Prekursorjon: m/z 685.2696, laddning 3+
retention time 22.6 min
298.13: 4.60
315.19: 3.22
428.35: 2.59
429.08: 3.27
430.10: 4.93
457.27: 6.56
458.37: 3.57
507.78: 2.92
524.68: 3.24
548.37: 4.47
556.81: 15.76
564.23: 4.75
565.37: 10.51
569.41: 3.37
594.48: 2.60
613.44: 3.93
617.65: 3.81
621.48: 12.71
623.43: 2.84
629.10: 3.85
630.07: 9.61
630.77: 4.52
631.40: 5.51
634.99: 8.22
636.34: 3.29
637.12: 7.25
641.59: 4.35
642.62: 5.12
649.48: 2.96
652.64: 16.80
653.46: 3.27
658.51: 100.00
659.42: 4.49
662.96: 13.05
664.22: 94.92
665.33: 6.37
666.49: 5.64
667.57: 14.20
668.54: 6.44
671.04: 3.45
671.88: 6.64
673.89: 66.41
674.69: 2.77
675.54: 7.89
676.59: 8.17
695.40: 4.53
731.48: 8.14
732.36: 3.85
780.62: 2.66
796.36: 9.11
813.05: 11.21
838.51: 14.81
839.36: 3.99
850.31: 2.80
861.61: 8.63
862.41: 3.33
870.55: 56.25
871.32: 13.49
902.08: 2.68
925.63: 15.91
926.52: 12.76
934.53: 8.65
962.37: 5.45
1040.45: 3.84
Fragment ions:
* 298.13 = b2-NH3
* 315.19 = b2
* 430.10 = b3
* 507.78 = b7++
* 564.23 = y4
* 565.37 = b8++
* 594.48 = y9++
* 630.07 = b9++
* 662.96 = y10++
* 695.40 = y5
* 731.48 = y11++
* 796.36 = y6
* 813.05 = y12++
* 850.31 = b6-NH3
* 861.61 = y13-H2O++
* 870.55 = y13++
* 925.63 = y14-H2O++ or y7
* 934.53 = y14++
* 1040.45 = y8
Best candidate: WQDYHHM[Oxidation]DETMQM[Oxidation]NR
Estimated confidence: moderate, 65%
Competing matches: WQDYHHM[Oxidation]DETM[Oxidation]QMNR, very weak, 35%
Same sequence; the site is what is uncertain.
Measured neutral mass: 2052.787 Da

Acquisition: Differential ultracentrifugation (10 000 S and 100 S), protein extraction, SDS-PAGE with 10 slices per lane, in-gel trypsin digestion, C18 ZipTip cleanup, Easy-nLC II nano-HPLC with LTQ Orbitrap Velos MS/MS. The sample: run type: fraction series; organism: Methanosaeta and Candidatus Velamenicoccus archaeovorus (enrichment culture); material: cells; medium: methanogenic medium with limonene as carbon source; fraction: gel slice 10. Cleavage enzyme: trypsin. These are CID spectra acquired on LTQ Orbitrap Velos. MS2 resolution: low (0.5 m/z tolerance).